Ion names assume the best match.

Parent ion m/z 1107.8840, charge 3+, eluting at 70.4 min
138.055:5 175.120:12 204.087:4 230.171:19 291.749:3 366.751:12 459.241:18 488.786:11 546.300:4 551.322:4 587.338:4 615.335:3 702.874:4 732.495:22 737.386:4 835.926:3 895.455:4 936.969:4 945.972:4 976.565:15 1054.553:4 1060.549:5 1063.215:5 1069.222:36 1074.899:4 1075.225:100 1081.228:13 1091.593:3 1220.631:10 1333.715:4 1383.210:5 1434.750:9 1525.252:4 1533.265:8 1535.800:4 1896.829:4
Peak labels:
- y1, 175.120
- intact tag, 230.171
- y4++, 366.751
- b2, 459.241
- y6++, 488.786
- y7++, 546.300
- b6++, 551.322
- a4, 587.338
- b4, 615.335
- b9++, 702.874
- y4, 732.495
- b10-H3PO4++, 737.386
- b13-H3PO4++, 895.455
- b14-H3PO4++, 945.972
- y6, 976.565
- prec-H3PO4+++, 1075.225
- y7, 1091.593
- y8, 1220.631
- y9, 1333.715
- y21-H3PO4++, 1383.210
Interpretation: (+229.16)-NDGVK(+229.16)ESSES(+79.97)TNTTIEDEDTK(+229.16)VR (confidence 0.75); alternatively (+229.16)-NDGVK(+229.16)ESS(+79.97)ESTNTTIEDEDTK(+229.16)VR (confidence 0.05); alternatively (+229.16)-NDGVK(+229.16)ES(+79.97)SESTNTTIEDEDTK(+229.16)VR (confidence 0.05); alternatively (+229.16)-NDGVK(+229.16)ESSEST(+79.97)NTTIEDEDTK(+229.16)VR (confidence 0.05)
Protein match: Calcium/calmodulin-dependent protein kinase type II subunit alpha (Camk2a, P11798)
Protein positions: 324-346
Taxon: Mus musculus
Precursor neutral mass: 3320.630 Da

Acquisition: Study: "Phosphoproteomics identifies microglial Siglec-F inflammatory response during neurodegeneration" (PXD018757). The biological source of the sample is Mus musculus. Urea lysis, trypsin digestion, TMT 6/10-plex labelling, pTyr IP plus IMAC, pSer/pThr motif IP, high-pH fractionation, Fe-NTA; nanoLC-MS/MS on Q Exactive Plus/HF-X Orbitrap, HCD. The sample: method: TMT labelled, phosphopeptide enrichment, LC-MS/MS. The sample was digested using trypsin. Fragmentation was done with HCD.